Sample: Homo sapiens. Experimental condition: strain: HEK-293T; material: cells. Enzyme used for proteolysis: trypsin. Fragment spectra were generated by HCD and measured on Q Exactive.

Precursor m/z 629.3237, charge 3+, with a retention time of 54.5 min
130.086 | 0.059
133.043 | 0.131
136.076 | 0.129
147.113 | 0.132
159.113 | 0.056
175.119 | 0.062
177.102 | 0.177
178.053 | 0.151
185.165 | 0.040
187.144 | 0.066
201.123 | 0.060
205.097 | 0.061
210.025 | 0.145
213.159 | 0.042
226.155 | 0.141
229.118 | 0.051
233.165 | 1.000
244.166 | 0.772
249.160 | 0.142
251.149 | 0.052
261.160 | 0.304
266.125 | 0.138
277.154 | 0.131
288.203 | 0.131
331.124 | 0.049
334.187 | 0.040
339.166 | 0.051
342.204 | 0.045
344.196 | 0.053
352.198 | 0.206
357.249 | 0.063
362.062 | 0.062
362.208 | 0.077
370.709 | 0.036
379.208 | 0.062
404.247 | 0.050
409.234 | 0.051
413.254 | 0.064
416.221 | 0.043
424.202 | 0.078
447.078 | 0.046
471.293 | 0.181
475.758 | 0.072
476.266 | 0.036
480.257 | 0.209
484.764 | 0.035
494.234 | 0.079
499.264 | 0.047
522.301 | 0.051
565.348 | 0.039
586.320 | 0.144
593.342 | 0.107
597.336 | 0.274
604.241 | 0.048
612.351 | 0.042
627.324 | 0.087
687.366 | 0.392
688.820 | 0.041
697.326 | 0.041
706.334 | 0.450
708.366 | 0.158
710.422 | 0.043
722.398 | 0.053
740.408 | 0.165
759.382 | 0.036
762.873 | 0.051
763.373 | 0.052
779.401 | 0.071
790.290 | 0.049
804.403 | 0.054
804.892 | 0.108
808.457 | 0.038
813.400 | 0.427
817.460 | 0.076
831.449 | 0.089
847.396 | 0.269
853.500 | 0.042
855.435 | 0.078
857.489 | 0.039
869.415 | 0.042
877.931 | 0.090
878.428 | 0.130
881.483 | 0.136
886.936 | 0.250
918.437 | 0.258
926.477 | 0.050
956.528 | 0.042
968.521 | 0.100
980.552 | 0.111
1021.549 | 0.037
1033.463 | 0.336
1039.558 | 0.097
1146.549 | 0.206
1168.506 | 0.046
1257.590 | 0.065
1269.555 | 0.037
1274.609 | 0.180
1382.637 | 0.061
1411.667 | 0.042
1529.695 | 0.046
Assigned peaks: 147.113: y1 +K, 244.166: y2 +P, 357.249: y3 +L, 471.293: y4 +N, 586.320: y5 +N(deam), 687.366: y6 +T, 847.396: y7 +C(cam), 424.202: y7 2+, 918.437: y8 +A, 1033.463: y9 +D, 1146.549: y10 +I, 1274.609: y11 +Q, 1411.667: y12 +H, 706.334: y12 2+, 762.873: y13 2+ +I, 813.400: y14 2+ +T, 886.936: y15 2+ +F, 261.160: b2 +LF, 362.208: b3 +T, 612.351: b5 +IH, 740.408: b6 +Q, 370.709: b6 2+, 853.500: b7 +I, 968.521: b8 +D, 484.764: b8 2+, 1039.558: b9 +A, 1529.695: b13, 130.086: y1-NH3, 226.155: y2-H2O, 1257.590: y11-NH3, 697.326: y12-H2O 2+, 804.403: y14-H2O 2+, 804.892: y14-NH3 2+, 877.931: y15-H2O 2+, 878.428: y15-NH3 2+, 344.196: b3-H2O, 722.398: b6-H2O, 475.758: b8-H2O 2+, 1021.549: b9-H2O, 233.165: a2, 201.123: internal ID-CO, 229.118: internal ID, 251.149: internal IH, 266.125: internal HQ, 331.124: internal TN(deam)N, 334.187: internal TIH-H2O, 352.198: internal TIH, 379.208: internal IHQ, 480.257: internal TIHQ, 494.234: internal HQID, 499.264: internal FTIH, 133.043: C(cam) immonium, 763.373: y13 2+ iso1
Call: LFTIHQIDAC(cam)TN(deam)NLPK
Estimated confidence: 0.95
PTMs: carbamidomethylation on C10 and deamidation on N12
Formula: C83H132N22O26S
Bond coverage: 15 of 15
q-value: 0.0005
Protein: E3 ubiquitin-protein ligase SMURF2 (SMURF2, Q9HAU4)
Order not shown by the fragments: none